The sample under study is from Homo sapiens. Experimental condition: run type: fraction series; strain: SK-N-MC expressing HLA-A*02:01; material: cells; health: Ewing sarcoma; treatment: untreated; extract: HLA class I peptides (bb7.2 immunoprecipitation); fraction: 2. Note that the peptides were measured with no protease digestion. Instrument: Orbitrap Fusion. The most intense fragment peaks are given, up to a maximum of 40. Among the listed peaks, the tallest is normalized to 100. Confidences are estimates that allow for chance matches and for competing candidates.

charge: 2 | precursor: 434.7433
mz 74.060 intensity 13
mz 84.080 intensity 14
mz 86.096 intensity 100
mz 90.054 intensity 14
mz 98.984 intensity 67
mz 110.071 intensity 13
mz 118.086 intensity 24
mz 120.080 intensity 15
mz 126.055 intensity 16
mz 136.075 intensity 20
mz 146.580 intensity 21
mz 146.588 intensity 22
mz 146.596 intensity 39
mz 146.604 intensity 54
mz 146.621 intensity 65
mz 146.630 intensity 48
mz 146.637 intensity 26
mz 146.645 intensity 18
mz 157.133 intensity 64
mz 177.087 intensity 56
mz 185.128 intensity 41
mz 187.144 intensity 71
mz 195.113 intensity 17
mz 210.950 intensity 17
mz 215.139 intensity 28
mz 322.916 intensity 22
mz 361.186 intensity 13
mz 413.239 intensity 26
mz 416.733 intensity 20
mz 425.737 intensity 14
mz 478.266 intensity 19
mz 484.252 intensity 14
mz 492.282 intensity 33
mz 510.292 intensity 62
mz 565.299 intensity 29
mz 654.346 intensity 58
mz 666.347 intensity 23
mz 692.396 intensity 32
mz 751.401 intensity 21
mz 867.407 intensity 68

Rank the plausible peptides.
ALSSPPPTV [98%]

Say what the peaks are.
* 74.060 = immonium T
* 86.096 = immonium L/I
* 118.086 = y1
* 157.133 = a2
* 185.128 = b2
* 413.239 = y4
* 425.737 = p-H2O++
* 492.282 = y5-H2O
* 510.292 = y5
* 666.347 = y7-H2O
* 751.401 = b8

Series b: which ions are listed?
b2 and b8.